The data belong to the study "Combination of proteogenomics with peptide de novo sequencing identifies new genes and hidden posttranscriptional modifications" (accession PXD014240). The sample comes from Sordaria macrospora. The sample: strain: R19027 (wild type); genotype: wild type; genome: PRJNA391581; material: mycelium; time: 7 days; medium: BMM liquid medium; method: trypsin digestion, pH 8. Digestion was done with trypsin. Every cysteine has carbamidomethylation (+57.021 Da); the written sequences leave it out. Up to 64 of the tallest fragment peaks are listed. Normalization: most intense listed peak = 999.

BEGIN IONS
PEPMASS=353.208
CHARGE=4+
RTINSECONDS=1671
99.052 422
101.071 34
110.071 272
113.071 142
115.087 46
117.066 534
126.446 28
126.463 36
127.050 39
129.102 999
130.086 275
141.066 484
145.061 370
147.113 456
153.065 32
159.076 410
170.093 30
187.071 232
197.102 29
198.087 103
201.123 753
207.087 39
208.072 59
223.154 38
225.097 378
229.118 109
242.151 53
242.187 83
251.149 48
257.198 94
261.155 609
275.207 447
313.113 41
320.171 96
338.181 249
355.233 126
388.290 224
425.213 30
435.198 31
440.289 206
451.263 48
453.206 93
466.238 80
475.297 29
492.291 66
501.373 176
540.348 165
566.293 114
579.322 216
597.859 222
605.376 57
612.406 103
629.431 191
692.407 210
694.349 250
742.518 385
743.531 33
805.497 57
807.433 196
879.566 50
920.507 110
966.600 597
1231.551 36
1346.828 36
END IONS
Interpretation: GSADLSHIQIIKK (high)
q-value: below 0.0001
Taxon: Sordaria macrospora
Measured neutral mass: 1408.803 Da
Stretches of unproven order: G1-S2
Fragment assignments:
y1-18	129.10
int LS	201.12
y8	966.60
a2	117.07
int SA-18	141.07
y1	147.11
y2	275.21
int SA	159.08
y6	742.52
int SH	225.10
b2	145.06
y1-17	130.09
imm. H	110.07
int LSH	338.18
int AD	187.07
y3	388.29
y10^2+	597.86
y7^2+	440.29
y5	629.43
y4	501.37
y9^2+	540.35
int IQI	355.23
int DL	229.12
b3-18	198.09
y5-17	612.41
int LSH-18	320.17
y2-18	257.20
int DLSH	453.21
int IK	242.19
int SHIQ	466.24
int HIQI	492.29
int IQ	242.15
y7	879.57
int HI	251.15
int LSHI	451.26
b4-18	313.11
b2-18	127.05
int SH-18	207.09
int HI-28	223.15
imm. Q	101.07
int SH-28	197.10
y8-17^2+	475.30